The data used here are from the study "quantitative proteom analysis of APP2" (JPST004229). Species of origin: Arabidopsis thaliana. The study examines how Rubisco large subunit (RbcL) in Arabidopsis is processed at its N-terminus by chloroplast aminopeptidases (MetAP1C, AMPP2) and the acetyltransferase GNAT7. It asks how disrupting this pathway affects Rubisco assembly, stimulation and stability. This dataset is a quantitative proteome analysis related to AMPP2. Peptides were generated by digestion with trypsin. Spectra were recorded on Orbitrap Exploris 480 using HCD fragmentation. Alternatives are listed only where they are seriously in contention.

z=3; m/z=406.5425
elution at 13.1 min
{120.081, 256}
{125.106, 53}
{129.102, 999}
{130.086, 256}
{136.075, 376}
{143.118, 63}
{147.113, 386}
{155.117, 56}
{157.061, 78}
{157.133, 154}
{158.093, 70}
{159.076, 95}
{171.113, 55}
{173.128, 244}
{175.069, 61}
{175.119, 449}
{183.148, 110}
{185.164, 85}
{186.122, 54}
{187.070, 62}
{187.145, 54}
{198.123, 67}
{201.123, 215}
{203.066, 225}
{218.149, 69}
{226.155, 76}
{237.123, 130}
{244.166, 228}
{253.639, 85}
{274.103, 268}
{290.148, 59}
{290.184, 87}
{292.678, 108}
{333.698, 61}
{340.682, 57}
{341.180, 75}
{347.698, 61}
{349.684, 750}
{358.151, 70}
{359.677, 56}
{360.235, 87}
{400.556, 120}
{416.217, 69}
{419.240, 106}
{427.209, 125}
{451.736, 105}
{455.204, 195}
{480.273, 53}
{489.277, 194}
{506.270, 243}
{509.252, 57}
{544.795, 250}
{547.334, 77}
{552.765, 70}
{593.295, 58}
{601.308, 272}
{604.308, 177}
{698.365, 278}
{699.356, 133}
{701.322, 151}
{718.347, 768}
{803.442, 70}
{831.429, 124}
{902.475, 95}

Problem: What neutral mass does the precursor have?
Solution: Take the m/z, subtract 1.00728, multiply what remains by 3, and you get 1216.606 Da.

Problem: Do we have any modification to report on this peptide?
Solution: No reportable modification.

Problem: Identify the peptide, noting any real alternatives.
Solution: LSDAINDEGKR (almost certain, 99%)

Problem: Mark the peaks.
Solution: {"y1-17": 158.093, "a2": 173.128, "y1": 175.119, "b2": 201.123, "int(SDA)": 274.103, "y6^2": 359.677, "y3": 360.235, "y7^2": 416.217, "y8^2": 451.736, "y4": 489.277, "y9^2": 509.252, "y10^2": 552.765, "y5": 604.308, "y6-17": 701.322, "y6": 718.347, "y7": 831.429, "y8": 902.475}

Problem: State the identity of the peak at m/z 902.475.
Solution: m/z 902.475 represents y8, namely the last 8 residues (AINDEGKR), charge 1+.

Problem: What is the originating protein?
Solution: Uncharacterized protein AT4g35360 (F23E12.80, O65492), residues 143 to 153; it is shared, with other genes numbering 3.

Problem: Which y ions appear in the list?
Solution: y1, y3, y4, y5, y6, y7, y8, y9 and y10.

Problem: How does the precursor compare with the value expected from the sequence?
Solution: The theoretical m/z is 406.5422, which gives an error of +0.7 ppm.